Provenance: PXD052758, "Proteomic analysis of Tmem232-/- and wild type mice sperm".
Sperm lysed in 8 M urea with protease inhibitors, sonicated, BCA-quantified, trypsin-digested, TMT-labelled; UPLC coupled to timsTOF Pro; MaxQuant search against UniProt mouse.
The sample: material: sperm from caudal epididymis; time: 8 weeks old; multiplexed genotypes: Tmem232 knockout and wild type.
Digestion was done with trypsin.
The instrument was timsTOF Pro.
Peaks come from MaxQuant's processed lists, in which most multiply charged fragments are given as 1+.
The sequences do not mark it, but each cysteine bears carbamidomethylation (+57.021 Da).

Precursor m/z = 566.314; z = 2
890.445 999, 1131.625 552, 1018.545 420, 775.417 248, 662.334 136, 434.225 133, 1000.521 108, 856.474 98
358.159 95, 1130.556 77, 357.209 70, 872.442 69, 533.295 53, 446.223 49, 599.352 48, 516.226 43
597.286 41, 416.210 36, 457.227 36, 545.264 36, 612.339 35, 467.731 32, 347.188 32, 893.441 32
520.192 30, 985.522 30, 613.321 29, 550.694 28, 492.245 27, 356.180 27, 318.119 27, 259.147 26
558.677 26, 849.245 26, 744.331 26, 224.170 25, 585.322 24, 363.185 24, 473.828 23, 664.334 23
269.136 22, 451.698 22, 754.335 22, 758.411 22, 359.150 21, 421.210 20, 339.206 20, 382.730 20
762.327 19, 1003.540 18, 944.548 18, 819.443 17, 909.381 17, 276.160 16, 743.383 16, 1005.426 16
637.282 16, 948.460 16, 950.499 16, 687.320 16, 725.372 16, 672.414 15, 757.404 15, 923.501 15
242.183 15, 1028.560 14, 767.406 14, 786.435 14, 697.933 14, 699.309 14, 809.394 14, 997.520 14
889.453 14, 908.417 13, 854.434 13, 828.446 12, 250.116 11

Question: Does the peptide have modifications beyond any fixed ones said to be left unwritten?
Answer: No.

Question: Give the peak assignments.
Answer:
276.16,y2
347.19,y3
434.23,y4
533.30,y5
662.33,y6
775.42,y7
890.45,y8
1018.55,y9
242.18,b2
357.21,b3
856.47,b8
985.52,b9
416.21,y4-H2O
757.40,y7-H2O
872.44,y8-H2O
1000.52,y9-H2O
339.21,b3-H2O
1131.63,parent
358.16,internal DLE
457.23,internal DLEV

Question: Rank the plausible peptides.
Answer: LKDLEVSAEK, probability 0.99

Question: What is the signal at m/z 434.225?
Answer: At m/z 434.225: y4, corresponding to the last 4 residues (SAEK), charge 1+.